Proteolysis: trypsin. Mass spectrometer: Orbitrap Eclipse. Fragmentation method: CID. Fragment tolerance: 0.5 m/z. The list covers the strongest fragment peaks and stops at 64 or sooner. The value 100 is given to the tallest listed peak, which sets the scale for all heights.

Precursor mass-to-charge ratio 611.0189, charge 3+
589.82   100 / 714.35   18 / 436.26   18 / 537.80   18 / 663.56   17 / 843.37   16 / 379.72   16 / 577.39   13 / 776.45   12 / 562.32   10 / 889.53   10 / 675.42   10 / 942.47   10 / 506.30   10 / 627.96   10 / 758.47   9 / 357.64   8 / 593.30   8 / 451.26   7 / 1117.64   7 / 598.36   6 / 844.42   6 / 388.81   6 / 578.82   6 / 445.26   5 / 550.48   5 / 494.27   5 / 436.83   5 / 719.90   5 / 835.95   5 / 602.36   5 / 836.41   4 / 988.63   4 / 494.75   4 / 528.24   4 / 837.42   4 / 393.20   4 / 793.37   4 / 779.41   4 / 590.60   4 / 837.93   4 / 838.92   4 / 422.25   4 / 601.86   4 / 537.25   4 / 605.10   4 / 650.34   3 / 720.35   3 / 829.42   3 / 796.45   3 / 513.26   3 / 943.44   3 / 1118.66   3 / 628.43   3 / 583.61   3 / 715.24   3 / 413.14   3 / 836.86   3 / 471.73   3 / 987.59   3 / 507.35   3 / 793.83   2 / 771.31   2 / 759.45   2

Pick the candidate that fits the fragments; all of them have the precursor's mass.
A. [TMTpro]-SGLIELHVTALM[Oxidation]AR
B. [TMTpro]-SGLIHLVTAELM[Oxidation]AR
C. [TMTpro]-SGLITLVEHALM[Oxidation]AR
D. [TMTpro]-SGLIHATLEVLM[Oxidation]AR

[TMTpro]-SGLITLVEHALM[Oxidation]AR, choice C. Matches among the b and y ions: 14 for A, 11 for B, 23 for C and 11 for D.

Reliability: 99%
Marked peaks: y3+ = 393.20; y4+ = 506.30; y5+ = 577.39; y6+ = 714.35; y7+ = 843.37; y7++ = 422.25; y8+ = 942.47; y8++ = 471.73; y9++ = 528.24; y10++ = 578.82; b3+ = 562.32; b4+ = 675.42; b5+ = 776.45; b6+ = 889.53; b7+ = 988.63; b8+ = 1117.64; b9++ = 627.96; b10++ = 663.56; b11++ = 719.90; b5-H2O+ = 758.47; y4+ isotope = 507.35; y6+ isotope = 715.24; b5-H2O+ isotope = 759.45; y7+ isotope = 844.42; y8+ isotope = 943.44; b8+ isotope = 1118.66